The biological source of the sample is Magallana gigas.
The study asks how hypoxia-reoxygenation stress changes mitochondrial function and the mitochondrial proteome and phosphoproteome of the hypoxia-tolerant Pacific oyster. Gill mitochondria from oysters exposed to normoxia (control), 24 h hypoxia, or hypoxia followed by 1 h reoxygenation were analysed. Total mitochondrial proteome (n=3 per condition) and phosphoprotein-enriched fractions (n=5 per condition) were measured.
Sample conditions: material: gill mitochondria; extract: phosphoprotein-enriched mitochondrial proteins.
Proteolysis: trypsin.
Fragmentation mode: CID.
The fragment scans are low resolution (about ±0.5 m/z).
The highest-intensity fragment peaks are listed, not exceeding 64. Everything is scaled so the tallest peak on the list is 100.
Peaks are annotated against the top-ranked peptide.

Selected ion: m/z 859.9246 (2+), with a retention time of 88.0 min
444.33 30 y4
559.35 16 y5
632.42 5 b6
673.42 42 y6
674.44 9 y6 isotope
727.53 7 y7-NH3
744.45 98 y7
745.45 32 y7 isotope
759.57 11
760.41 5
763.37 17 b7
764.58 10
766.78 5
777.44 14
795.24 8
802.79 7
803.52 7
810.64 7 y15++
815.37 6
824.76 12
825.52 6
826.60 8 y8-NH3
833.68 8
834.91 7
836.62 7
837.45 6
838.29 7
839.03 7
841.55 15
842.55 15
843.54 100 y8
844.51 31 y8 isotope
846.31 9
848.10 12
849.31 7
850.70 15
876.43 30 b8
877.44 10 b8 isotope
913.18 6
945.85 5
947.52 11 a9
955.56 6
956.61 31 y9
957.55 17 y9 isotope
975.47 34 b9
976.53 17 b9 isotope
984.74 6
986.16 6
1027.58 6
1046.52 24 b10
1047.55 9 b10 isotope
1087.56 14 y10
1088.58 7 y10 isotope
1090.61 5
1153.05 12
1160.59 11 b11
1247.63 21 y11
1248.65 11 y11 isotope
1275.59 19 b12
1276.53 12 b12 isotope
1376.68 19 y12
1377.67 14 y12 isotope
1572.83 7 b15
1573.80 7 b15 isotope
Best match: VSGVEC(cam)MIVANDPTVK
Confidence in the match: 99%
Lower-ranked matches: n/a
Mods: carbamidomethylation on C6
Chemical formula: C72H123N19O25S2
Theoretical neutral mass: 1717.8379 Da
Explained intensity: 74%
Bonds covered: 11 of 15
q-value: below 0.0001
Observed mass: 1717.835 Da
Residues whose order the peaks leave open: S2-V4, P13-V15